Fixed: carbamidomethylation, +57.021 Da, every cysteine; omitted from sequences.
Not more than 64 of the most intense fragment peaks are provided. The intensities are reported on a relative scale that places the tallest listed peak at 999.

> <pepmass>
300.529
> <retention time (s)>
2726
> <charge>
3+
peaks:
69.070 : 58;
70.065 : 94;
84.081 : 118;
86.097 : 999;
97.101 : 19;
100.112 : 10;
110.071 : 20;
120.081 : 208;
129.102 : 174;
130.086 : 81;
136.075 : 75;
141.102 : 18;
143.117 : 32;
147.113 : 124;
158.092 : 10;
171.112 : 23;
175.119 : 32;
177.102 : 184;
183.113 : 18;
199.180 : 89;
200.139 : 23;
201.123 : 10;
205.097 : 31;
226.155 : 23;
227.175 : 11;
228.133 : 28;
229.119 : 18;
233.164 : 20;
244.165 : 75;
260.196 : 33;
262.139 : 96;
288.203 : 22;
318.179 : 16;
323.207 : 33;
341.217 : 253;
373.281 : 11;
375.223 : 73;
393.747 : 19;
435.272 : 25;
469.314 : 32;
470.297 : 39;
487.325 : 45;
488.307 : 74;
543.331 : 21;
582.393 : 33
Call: IGFLKPPK - secure
Elemental formula: C45H74N10O9 | Calculated mass: 898.5640 Da | Bonds covered: 7 of 7 | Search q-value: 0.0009 | Source protein: Protein FAM210B, mitochondrial (MEDL_67521, A0A8S3VPY5) | Residues: 573-580 | Residues whose order the peaks leave open: none
Peak labels: 70.07: imm P | 84.08: imm K-17 | 86.10: imm L/I | 120.08: imm F | 129.10: y1-18 | 130.09: y1-17 | 143.12: a2 | 147.11: y1 | 171.11: b2 | 177.10: internal GF-28 | 205.10: internal GF | 226.16: y2-18 | 244.17: y2 | 318.18: b3 | 323.21: y3-18 | 341.22: y3 | 393.75: y7^2+ | 469.31: y4 | 582.39: y5

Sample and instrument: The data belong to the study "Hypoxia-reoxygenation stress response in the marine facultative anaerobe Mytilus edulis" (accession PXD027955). The sample was sourced from Mytilus edulis. Sample conditions: material: digestive gland mitochondria; extract: phosphoprotein enrichment; treatment: hypoxia-reoxygenation (10 min anoxia, 15 min reoxygenation). The proteins underwent trypsin digestion. Acquisition instrument: Q Exactive.